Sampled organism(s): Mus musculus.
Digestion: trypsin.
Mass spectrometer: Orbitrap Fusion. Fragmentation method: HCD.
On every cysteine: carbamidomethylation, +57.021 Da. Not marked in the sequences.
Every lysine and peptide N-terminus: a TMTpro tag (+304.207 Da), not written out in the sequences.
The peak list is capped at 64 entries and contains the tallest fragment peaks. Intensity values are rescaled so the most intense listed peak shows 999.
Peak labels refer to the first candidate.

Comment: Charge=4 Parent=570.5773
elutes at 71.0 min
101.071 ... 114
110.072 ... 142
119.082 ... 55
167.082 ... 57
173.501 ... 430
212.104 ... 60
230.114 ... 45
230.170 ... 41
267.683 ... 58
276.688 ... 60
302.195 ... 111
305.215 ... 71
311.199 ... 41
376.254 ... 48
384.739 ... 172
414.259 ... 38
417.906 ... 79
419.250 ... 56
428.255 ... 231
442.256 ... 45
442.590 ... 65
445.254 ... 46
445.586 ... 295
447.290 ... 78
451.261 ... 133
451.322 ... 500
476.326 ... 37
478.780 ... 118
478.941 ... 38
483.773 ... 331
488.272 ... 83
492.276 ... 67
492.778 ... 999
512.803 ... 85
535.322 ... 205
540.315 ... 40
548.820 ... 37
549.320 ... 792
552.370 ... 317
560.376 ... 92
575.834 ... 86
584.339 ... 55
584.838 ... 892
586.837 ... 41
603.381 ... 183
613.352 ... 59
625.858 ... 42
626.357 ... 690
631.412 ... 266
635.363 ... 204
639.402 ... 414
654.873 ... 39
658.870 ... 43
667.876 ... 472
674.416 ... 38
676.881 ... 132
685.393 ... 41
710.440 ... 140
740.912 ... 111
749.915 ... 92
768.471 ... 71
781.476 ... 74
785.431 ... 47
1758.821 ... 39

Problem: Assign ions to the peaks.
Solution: y1 +K at 451.322, y2 +T at 552.370, y2++ at 276.688, y3 +S at 639.402, y4 +A at 710.440, y5 +A at 781.476, b1 +A at 376.254, b2 +A at 447.290, b3 +L at 560.376, b4 +A at 631.412, b5 +H at 768.471, b5++ at 384.739, b6++ +S at 428.255, b7++ +E at 492.778, b8++ +I at 549.320, b9++ +A at 584.838, b10++ +T at 635.363, b12++ +TQ at 749.915, b13++ +A at 785.431, y2-H2O++ at 267.683, y3-H2O++ at 311.199, b6-H2O++ at 419.250, b7-H2O++ at 483.773, b8-H2O++ at 540.315, b9-H2O++ at 575.834, b10-H2O++ at 626.357, b11-H2O++ at 676.881, b12-H2O++ at 740.912, internal TQ-H2O at 212.104, internal TQ at 230.114, immonium Q at 101.071, immonium H at 110.072, tag ion at 305.215

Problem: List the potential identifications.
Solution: AALAHSEIATTQAASTK [99%]

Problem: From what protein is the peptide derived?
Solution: Plectin (Plec, Q9QXS1), residues 2752 to 2768.

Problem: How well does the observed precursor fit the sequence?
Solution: From the calculated m/z, 570.5767, an error of +1.0 ppm follows.

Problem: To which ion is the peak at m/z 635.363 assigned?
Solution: At m/z 635.363 the ion is b10++, which denotes the first 10 residues (AALAHSEIAT), charge 2+.